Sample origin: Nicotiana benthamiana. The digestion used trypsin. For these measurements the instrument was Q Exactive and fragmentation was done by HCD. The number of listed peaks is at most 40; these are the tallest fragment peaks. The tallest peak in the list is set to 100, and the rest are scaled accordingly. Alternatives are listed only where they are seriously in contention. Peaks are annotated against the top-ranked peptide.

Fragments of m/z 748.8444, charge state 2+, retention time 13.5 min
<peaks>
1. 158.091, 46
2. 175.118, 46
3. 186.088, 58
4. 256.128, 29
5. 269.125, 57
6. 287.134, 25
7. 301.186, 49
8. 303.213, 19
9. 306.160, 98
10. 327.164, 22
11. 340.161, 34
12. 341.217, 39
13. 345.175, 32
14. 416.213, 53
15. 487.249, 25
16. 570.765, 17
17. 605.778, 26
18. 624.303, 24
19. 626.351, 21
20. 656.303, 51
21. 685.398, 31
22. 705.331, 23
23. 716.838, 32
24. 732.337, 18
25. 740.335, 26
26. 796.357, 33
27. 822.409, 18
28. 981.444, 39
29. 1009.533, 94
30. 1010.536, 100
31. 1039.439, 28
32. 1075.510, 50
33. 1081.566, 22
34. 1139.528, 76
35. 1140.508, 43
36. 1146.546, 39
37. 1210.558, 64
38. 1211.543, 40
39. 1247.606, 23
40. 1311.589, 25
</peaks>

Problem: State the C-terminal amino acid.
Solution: R (arginine).

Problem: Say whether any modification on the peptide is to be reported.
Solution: Yes, the peptide bears carbamidomethylation on C7 and oxidation on M10.

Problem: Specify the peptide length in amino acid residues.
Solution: 13 residues in total.

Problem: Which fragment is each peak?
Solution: 1139.528: y9; 1210.558: y10; 186.088: b2; 269.125: b3-H2O; 656.303: y11(2+); 1075.510: y9-CH4SO; 175.118: y1; 158.091: a2; 1146.546: y10-CH4SO; 981.444: y7; 340.161: b4-H2O; 716.838: parent-CH4SO(2+); 740.335: parent-NH3(2+); 605.778: y10(2+); 287.134: b3; 1311.589: y11; 624.303: y11-CH4SO(2+); 1247.606: y11-CH4SO; 303.213: y2

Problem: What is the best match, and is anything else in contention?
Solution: NATAGTC[Carbamidomethyl]EEM[Oxidation]IKR (99%)